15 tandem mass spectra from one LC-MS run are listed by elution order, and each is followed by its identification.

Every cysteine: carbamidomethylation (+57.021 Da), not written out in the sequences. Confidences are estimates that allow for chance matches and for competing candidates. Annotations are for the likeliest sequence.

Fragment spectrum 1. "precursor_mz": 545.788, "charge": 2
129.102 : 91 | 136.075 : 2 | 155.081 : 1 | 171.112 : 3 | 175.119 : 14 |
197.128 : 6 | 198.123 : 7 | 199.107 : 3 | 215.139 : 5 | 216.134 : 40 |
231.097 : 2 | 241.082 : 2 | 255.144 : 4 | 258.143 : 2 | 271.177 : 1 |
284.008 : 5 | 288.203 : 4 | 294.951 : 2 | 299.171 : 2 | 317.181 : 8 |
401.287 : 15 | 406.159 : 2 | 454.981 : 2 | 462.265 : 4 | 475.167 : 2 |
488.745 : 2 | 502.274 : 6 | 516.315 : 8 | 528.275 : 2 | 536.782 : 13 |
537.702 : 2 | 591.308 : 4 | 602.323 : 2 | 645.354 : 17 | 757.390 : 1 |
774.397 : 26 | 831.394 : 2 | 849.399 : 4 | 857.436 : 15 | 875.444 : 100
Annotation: 875.44 [y7], 216.13 [b2], 774.40 [y6], 645.35 [y5], 401.29 [y3], 857.44 [y7-H2O], 175.12 [y1], 536.78 [precursor-H2O++], 516.32 [y4], 317.18 [b3], 198.12 [b2-H2O], 502.27 [y8++], 288.20 [y2], 199.11 [b2-NH3], 231.10 [int(TE)], 475.17 [int(TEED)], 299.17 [b3-H2O], 271.18 [y2-NH3]
Sequence: SKTEEDILR
Est. probability: 0.99
Alternative assignments: -

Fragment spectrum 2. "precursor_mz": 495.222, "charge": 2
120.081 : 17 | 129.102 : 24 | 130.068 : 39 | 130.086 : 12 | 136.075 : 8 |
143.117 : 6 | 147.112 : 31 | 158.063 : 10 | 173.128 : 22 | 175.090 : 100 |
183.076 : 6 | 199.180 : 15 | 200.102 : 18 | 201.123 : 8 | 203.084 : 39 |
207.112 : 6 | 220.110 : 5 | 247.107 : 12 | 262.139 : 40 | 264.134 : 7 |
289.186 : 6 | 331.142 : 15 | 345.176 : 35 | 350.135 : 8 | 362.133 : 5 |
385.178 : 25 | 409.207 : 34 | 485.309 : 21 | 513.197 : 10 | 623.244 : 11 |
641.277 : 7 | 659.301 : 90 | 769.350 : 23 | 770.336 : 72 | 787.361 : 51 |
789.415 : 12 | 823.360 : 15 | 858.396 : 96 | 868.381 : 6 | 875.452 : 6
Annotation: 175.09 [a2], 858.40 [y7], 659.30 [y5], 770.34 [y6-NH3], 787.36 [y6], 262.14 [y2], 203.08 [b2], 409.21 [y3], 147.11 [y1], 385.18 [y6-H2O++], 129.10 [y1-H2O], 769.35 [y6-H2O], 200.10 [int(AQ)], 120.08 [Imm-F], 331.14 [b3], 130.09 [y1-NH3], 513.20 [int(YSFD)], 136.08 [Imm-Y], 350.14 [int(SFD)]
Sequence: MAQYSFDK
Est. probability: 0.99
Alternative assignments: -

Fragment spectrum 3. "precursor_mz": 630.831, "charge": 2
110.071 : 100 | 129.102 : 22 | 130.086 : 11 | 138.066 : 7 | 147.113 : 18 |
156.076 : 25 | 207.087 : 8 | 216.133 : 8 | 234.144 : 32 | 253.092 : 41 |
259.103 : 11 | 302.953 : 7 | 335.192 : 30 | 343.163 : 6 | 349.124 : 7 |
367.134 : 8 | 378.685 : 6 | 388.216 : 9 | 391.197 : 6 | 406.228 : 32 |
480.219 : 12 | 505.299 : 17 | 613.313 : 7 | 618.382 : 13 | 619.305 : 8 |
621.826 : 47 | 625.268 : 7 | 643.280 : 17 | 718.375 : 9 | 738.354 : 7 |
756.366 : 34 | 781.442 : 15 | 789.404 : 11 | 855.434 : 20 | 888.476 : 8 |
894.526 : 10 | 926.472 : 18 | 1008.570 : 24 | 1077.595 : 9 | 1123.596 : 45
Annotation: 110.07 [Imm-H], 621.83 [precursor-H2O++], 1123.60 [y10], 253.09 [b2], 756.37 [b6], 234.14 [y2], 406.23 [y4], 335.19 [y3], 1008.57 [y9], 129.10 [y1-H2O], 855.43 [b7], 147.11 [y1], 926.47 [b8], 643.28 [b5], 505.30 [y5], 781.44 [y7], 618.38 [y6], 480.22 [b4], 130.09 [y1-NH3], 894.53 [y8], 388.22 [y4-H2O], 367.13 [b3], 216.13 [y2-H2O], 738.35 [b6-H2O], 349.12 [b3-H2O], 625.27 [b5-H2O], 378.69 [b6++], 391.20 [int(NLY)]
Sequence: HN[Deamidated]NLYLVATSK
Est. probability: 0.99
Alternative assignments: -

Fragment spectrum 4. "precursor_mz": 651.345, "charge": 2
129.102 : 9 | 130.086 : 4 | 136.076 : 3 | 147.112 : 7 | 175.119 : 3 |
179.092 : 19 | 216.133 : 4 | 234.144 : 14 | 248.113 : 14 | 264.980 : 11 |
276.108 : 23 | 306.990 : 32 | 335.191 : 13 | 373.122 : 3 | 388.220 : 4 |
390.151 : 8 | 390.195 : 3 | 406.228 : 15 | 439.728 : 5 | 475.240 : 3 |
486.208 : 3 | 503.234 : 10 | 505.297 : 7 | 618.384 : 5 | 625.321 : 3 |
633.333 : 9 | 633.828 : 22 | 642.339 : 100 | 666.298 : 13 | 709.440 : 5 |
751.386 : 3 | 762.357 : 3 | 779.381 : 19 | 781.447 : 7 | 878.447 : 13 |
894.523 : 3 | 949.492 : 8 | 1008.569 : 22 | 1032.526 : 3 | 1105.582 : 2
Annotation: 642.34 [precursor-H2O++], 276.11 [b2-H2O], 1008.57 [y9], 779.38 [b6-H2O], 406.23 [y4], 234.14 [y2], 666.30 [b5-H2O], 335.19 [y3], 878.45 [b7-H2O], 503.23 [b4-H2O], 129.10 [y1-H2O], 390.15 [b3-H2O], 949.49 [b8-H2O], 147.11 [y1], 781.45 [y7], 505.30 [y5], 618.38 [y6], 439.73 [b7-H2O++], 130.09 [y1-NH3], 388.22 [y4-H2O], 216.13 [y2-H2O], 894.52 [y8], 136.08 [Imm-Y], 390.20 [b6-H2O++], 1105.58 [y10-NH3]
Sequence: [Acetyl]-HNNLYLVATSK
Est. probability: 0.99
Alternative assignments: -

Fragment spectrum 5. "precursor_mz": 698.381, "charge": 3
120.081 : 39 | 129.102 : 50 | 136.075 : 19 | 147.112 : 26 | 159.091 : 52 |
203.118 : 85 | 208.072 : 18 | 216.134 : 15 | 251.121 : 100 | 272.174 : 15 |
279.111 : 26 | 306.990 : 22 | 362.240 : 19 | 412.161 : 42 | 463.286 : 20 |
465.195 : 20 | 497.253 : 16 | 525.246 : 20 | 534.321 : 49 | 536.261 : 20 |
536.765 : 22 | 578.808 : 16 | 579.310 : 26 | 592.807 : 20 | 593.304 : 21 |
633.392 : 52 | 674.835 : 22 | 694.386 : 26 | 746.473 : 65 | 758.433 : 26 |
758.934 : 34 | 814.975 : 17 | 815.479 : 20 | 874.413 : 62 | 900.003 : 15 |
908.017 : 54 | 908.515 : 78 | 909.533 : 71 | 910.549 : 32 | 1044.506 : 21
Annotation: 251.12 [a2], 908.52 [y15++ M+1], 909.53 [y8], 746.47 [y7], 908.02 [y15++], 159.09 [Imm-W], 633.39 [y6], 129.10 [y1-H2O], 534.32 [y5], 120.08 [Imm-F], 758.93 [y13++ M+1], 758.43 [y13++], 694.39 [y12++], 147.11 [y1], 536.77 [b8++ M+1], 593.30 [b9++ M+1], 815.48 [y14++ M+1], 463.29 [y4], 536.26 [b8++], 592.81 [b9++], 465.20 [b3], 136.08 [Imm-Y], 362.24 [y3], 814.98 [y14++], 216.13 [int(SK)]
Sequence: FMWIKHNNLYLVATSKK
Est. probability: 0.99
Alternative assignments: -

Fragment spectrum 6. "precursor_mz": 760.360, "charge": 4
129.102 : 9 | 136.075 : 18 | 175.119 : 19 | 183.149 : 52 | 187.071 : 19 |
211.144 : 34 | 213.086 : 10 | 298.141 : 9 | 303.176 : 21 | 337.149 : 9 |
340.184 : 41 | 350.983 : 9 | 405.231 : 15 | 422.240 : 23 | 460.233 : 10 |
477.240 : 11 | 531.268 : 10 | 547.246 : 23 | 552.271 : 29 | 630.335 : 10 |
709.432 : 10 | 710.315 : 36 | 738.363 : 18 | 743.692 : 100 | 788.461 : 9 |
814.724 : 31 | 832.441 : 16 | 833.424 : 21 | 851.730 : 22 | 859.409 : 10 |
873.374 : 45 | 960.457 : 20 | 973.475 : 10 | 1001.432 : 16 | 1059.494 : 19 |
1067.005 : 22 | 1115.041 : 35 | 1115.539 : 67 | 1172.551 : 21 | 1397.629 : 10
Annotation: 743.69 [y19+++], 1115.54 [y19++ M+1], 183.15 [int(PI-CO)], 873.37 [y7], 340.18 [int(PIE)], 710.32 [y6], 1115.04 [y19++], 211.14 [int(PI)], 547.25 [y5], 303.18 [y3], 1172.55 [y20++], 960.46 [b18-H2O++], 187.07 [b2], 175.12 [y1], 136.08 [Imm-Y], 1001.43 [y8], 1397.63 [y12], 213.09 [int(PD)], 337.15 [b4-H2O], 298.14 [int(PEA)]
Sequence: EGAPIEPDPPVSHWKPEAVQYYEDGAR as its M+1 isotope
Est. probability: 0.90
Alternative assignments: -

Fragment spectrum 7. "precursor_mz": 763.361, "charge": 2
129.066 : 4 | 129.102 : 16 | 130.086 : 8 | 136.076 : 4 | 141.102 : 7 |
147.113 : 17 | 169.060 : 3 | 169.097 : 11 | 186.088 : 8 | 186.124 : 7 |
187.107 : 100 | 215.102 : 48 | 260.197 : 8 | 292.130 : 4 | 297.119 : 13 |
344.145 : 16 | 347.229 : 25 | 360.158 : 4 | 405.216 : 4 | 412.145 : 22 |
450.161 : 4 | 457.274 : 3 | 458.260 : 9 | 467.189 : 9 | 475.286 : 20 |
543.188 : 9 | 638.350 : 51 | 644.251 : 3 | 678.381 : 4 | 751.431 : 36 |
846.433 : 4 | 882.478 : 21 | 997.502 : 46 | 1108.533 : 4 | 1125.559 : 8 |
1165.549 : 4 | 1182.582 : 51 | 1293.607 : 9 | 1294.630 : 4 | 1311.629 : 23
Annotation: 187.11 [a2], 1182.58 [y10], 638.35 [y5], 215.10 [b2], 997.50 [y8], 751.43 [y6], 347.23 [y3], 1311.63 [y11], 882.48 [y7], 475.29 [y4], 147.11 [y1], 344.15 [b3], 129.10 [y1-H2O], 1293.61 [y11-H2O], 458.26 [y4-NH3], 130.09 [y1-NH3], 260.20 [y2], 186.09 [int(GQ)], 1125.56 [y9], 360.16 [int(DML)], 1165.55 [y10-NH3], 1108.53 [y9-NH3], 292.13 [int(YQ)], 136.08 [Imm-Y], 644.25 [b6], 457.27 [y4-H2O]
Sequence: N[Deamidated]VEGQDMLYQSLK
Est. probability: 0.99
Alternative assignments: -

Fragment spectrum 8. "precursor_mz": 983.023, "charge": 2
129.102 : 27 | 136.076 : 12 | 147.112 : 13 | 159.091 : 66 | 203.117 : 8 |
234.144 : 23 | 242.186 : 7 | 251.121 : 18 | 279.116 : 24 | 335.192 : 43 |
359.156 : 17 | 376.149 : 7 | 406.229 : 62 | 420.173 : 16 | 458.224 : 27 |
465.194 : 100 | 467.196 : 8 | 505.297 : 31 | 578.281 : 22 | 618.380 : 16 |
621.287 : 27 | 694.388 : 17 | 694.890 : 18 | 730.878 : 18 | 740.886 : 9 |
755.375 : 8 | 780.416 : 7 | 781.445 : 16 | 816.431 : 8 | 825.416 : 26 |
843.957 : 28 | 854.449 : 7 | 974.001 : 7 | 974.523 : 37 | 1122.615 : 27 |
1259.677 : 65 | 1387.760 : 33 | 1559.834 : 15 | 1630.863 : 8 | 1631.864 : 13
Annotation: 465.19 [b3], 159.09 [Imm-W], 1259.68 [y11], 406.23 [y4], 335.19 [y3], 1387.76 [y12], 505.30 [y5], 1122.62 [y10], 129.10 [y1-H2O], 825.42 [b6-H2O], 279.12 [b2], 234.14 [y2], 578.28 [b4], 694.89 [y12++ M+1], 251.12 [a2], 730.88 [b11++], 694.39 [y12++], 781.45 [y7], 618.38 [y6], 147.11 [y1], 1631.86 [b13 M+1], 136.08 [Imm-Y], 1630.86 [b13], 242.19 [int(IK)], 780.42 [b12++]
Sequence: FMWIKHNNLYLVATSK
Est. probability: 0.99
Alternative assignments: -

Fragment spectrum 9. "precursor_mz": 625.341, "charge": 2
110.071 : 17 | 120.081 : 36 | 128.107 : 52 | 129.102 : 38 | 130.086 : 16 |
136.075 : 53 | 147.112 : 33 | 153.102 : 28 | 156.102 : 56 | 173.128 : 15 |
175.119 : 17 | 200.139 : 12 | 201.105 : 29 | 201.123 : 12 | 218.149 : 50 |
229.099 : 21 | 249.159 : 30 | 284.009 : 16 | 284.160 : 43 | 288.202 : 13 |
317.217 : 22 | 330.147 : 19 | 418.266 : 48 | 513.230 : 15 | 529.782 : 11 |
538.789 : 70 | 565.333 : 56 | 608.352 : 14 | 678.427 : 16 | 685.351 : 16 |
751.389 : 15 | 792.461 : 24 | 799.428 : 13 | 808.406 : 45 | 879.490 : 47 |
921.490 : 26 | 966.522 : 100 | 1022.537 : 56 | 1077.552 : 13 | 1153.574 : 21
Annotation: 966.52 [y9], 538.79 [y10-H2O++], 156.10 [b1], 565.33 [y5], 128.11 [a1], 218.15 [y2], 418.27 [y4], 879.49 [y8], 284.16 [b2], 129.10 [y1-H2O], 120.08 [Imm-F], 147.11 [y1], 792.46 [y7], 317.22 [y3], 130.09 [y1-NH3], 685.35 [b6], 1077.55 [y10-NH3], 201.12 [y2-NH3], 200.14 [y2-H2O]
Sequence: [Acetyl]-LQSSNIFTVAK
Est. probability: 0.99
Alternative assignments: -

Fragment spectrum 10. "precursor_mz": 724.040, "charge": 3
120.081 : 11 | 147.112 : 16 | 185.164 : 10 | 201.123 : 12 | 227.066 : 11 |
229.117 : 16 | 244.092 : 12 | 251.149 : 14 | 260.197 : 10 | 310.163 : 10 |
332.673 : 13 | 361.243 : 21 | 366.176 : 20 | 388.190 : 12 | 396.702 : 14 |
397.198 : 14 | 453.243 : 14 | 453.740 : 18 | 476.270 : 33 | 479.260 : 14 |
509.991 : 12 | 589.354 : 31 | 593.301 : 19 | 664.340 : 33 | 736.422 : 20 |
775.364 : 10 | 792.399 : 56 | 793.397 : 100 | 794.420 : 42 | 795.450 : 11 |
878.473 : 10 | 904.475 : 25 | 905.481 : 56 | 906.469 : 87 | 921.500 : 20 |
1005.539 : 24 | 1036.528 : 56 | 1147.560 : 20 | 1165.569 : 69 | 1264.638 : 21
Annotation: 793.40 [b7 M+1], 1165.57 [y10], 792.40 [b7], 905.48 [b8], 1036.53 [y9], 664.34 [b6], 476.27 [y4], 589.35 [y5], 904.48 [y8-NH3], 1264.64 [y11], 361.24 [y3], 366.18 [b3], 1147.56 [y10-H2O], 921.50 [y8], 736.42 [y6], 593.30 [b5], 229.12 [int(DI)], 147.11 [y1], 396.70 [b7++], 251.15 [b2], 453.24 [b8++], 479.26 [b4], 332.67 [b6++], 201.12 [int(DI-CO)], 388.19 [b7-NH3++], 244.09 [int(DQ)], 120.08 [Imm-F], 260.20 [y2], 775.36 [b7-NH3]
Sequence: LHDINAQLVEDQGFLDTLK as its M+1 isotope
Est. probability: 0.90
Alternative assignments: -

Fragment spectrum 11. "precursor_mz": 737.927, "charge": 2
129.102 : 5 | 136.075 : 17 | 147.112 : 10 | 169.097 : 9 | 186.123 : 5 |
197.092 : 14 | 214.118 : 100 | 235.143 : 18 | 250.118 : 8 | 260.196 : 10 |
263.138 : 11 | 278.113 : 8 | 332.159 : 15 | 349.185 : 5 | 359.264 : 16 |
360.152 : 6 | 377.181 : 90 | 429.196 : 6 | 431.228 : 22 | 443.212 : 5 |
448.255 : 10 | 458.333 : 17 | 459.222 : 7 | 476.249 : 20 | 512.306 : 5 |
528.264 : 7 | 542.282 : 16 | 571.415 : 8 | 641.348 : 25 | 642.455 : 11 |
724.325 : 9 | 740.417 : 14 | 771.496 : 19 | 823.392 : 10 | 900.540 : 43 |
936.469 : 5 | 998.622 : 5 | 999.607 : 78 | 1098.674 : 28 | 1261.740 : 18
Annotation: 214.12 [b2], 377.18 [b3], 999.61 [y9], 900.54 [y8], 1098.67 [y10], 476.25 [b4], 771.50 [y7], 235.14 [int(YV-CO)], 1261.74 [y11], 458.33 [y4], 136.08 [Imm-Y], 359.26 [y3], 197.09 [b2-NH3], 263.14 [int(YV)], 642.46 [y6], 147.11 [y1], 448.26 [a4], 260.20 [y2], 278.11 [int(NY)], 250.12 [int(NY-CO)], 571.42 [y5], 459.22 [b4-NH3], 429.20 [int(VQ[Deamidated]EA)], 360.15 [b3-NH3], 186.12 [a2], 129.10 [y1-H2O], 443.21 [int(Q[Deamidated]EAI)], 349.19 [a3]
Sequence: VNYVVQ[Deamidated]EAIVVIK
Est. probability: 0.99
Alternative assignments: -

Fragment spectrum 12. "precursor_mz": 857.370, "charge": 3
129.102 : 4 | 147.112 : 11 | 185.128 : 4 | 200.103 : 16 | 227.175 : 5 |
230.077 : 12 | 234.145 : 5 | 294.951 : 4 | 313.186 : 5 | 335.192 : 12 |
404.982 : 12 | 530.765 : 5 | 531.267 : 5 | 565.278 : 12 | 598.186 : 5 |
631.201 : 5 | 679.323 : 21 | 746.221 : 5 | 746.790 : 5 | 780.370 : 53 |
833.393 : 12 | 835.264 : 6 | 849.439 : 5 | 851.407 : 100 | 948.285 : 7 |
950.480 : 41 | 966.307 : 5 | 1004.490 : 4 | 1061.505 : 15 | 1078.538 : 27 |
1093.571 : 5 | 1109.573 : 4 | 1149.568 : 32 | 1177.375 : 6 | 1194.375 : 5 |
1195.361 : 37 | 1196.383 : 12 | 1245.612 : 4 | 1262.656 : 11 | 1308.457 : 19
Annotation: 851.41 [y8], 780.37 [y7], 950.48 [y9], 1195.36 [b11], 1149.57 [y11], 1078.54 [y10], 679.32 [y6], 1308.46 [b12], 200.10 [int(AQ)], 1061.51 [y10-NH3], 335.19 [y3], 565.28 [y5], 230.08 [int(ND)], 833.39 [y8-H2O], 1262.66 [y12], 147.11 [y1], 948.29 [b9-H2O], 1177.38 [b11-H2O], 835.26 [b8], 234.15 [y2], 966.31 [b9], 531.27 [y10-NH3++], 530.77 [y10-H2O++], 746.22 [b7-H2O], 227.18 [int(IL)], 313.19 [int(LAQ)], 185.13 [int(LA)], 1245.61 [y12-NH3], 129.10 [y1-H2O]
Sequence: N[Deamidated]DDDSSEAMNDILAQVATNTETSK
Est. probability: 0.85
Alternative assignments: NDDDSSEAMN[Deamidated]DILAQVATNTETSK (confidence 0.10)
The site of the modification is ambiguous.

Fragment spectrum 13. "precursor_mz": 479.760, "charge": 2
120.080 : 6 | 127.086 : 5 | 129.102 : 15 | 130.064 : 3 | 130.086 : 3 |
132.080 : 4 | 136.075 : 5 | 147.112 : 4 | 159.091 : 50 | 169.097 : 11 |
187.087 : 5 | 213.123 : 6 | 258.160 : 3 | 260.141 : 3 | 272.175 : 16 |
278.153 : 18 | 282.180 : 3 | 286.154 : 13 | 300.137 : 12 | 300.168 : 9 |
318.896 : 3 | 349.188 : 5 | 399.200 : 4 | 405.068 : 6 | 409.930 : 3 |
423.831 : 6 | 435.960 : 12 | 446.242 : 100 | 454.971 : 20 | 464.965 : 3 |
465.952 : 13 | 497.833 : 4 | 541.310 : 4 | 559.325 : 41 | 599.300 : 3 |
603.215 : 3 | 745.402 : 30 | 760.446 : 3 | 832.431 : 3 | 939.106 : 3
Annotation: 446.24 [y4], 159.09 [Imm-W], 559.33 [y5], 745.40 [y6], 278.15 [y2], 272.18 [int(WL-CO)], 129.10 [y1-H2O], 286.15 [int(VW)], 300.14 [int(PAM)], 169.10 [int(PA)], 300.17 [int(WL)], 349.19 [y3], 147.11 [y1], 260.14 [y2-H2O], 282.18 [int(LPA)], 130.09 [y1-NH3], 258.16 [int(VW-CO)]
Sequence: [Carbamyl]-AVWLPAMK
Est. probability: 0.99
Alternative assignments: -

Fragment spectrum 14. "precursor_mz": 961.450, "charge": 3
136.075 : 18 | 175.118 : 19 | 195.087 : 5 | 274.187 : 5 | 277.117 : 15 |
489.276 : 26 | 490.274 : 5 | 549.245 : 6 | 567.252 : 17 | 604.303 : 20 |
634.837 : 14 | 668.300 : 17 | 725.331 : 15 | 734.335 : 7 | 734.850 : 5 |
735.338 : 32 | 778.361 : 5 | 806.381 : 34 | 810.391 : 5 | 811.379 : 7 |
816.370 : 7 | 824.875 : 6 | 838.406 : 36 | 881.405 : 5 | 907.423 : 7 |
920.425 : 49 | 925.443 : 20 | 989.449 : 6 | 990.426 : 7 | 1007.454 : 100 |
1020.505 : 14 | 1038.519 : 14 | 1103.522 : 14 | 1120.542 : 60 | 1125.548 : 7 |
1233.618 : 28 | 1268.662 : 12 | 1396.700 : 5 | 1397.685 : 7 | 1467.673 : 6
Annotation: 1007.45 [y9], 1120.54 [y10], 920.43 [y8], 838.41 [b9], 806.38 [y7], 735.34 [y6], 1233.62 [y11], 489.28 [y4], 925.44 [b10], 604.30 [y5], 175.12 [y1], 136.08 [Imm-Y], 668.30 [b7], 567.25 [b6], 1038.52 [b11], 1020.51 [b11-H2O], 1103.52 [y10-NH3], 907.42 [b10-H2O], 990.43 [y9-NH3], 734.34 [b16-H2O++], 1125.55 [b12], 1467.67 [b16-H2O], 989.45 [y9-H2O], 824.88 [b17++], 549.25 [b6-H2O], 195.09 [b2], 274.19 [y2], 1396.70 [y12]
Sequence: GHADSVTGLSLSSEGSYLLSNAMDNTVR as its M+1 isotope
Est. probability: 0.90
Alternative assignments: -

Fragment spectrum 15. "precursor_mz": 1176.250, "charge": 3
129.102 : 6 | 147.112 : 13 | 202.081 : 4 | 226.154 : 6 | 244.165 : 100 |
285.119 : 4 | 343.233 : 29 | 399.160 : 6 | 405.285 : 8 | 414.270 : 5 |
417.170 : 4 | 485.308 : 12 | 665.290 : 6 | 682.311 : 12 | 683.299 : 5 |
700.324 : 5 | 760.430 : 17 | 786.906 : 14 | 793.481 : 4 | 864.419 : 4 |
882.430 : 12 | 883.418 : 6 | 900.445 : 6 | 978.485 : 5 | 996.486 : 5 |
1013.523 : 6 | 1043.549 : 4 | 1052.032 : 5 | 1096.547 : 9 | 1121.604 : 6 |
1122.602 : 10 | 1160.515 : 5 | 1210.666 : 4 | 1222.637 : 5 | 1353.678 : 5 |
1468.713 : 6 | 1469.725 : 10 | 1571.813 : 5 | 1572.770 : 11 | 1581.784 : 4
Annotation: 244.17 [y2], 343.23 [y3], 760.43 [y7], 147.11 [y1], 682.31 [b7-H2O], 882.43 [b9-H2O], 485.31 [y5], 1122.60 [y10 M+1], 1469.73 [y13 M+1], 1096.55 [b11-H2O], 129.10 [y1-H2O], 883.42 [b9-NH3], 1468.71 [y13], 226.15 [y2-H2O], 1121.60 [y10], 1013.52 [b10], 900.45 [b9], 399.16 [b4-H2O], 1222.64 [y11], 414.27 [y4], 700.32 [b7], 683.30 [b7-NH3], 1353.68 [y12], 996.49 [b10-NH3], 202.08 [b2], 417.17 [b4], 1581.78 [y14], 285.12 [b3-H2O]
Sequence: SNTNPSVTVITIQASNSTELDMTDFVFQAAVPK as its M+1 isotope
Est. probability: 0.90
Alternative assignments: -

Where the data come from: Organism: Homo sapiens. Protease for the digest: trypsin. Fragmentation was done with HCD.